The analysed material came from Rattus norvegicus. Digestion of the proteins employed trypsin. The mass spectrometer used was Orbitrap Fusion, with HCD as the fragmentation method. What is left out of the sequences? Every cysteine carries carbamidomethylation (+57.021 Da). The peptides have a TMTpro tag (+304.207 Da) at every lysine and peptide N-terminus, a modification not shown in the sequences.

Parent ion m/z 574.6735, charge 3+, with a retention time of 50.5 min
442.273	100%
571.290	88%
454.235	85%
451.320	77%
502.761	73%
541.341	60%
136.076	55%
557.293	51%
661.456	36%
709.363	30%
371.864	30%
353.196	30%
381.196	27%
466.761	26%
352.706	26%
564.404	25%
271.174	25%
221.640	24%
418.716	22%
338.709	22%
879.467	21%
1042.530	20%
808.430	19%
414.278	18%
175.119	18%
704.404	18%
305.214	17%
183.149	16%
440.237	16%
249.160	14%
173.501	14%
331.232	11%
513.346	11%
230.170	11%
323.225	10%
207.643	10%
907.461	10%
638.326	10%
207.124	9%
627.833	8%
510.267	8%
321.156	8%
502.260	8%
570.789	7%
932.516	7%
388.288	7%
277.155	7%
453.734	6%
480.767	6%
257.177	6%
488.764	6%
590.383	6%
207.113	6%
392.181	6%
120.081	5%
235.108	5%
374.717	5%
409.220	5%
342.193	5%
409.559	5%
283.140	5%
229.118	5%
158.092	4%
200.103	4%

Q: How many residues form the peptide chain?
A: Its length is 9 residues.

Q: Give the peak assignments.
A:
136.076 imm Y
221.640 b1^2
271.174 b2^2
305.214 whole tag
331.232 y3^2
352.706 b3^2
392.181 int(YLD)
414.278 a1
442.273 b1
451.320 y1
466.761 b5^2
513.346 a2
541.341 b2
564.404 y2
661.456 y3
704.404 b3
932.516 b5

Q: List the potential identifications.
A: HVYLDEPIK
ID confidence: very strong

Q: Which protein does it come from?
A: Sarcolemmal membrane-associated protein (Slmap, P0C219), residues 21 to 29.

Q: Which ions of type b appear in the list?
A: b1, b2, b3 and b5.